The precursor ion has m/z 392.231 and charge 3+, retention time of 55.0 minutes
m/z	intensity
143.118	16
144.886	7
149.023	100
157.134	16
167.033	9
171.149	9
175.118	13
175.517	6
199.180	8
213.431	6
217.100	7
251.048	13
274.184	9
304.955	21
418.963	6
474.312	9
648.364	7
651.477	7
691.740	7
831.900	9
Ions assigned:
175.118,y1 +R
274.184,y2 +V
474.312,y4 +SL
648.364,y6 +SS
143.118,a2
Candidate: GLLGSVSSSLVR
Reliability: fairly high, 90%
Calculated mass: 1173.6717 Da
Matched intensity: 19%
Protein match: Universal stress protein Rv2005c (Rv2005c, P9WLN1)
Organism: Mycobacterium tuberculosis
Observed mass: 1173.671 Da
Order not shown by the fragments: G1-V6, S9-L10

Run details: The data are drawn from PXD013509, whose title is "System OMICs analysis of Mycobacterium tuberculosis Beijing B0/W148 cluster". Sample species: Mycobacterium tuberculosis. Sample conditions: material: cells; medium: Middlebrook 7H9 with OADC; extract: whole-cell lysate, in-gel trypsin digest. The digestion used trypsin. Acquired on Q Exactive.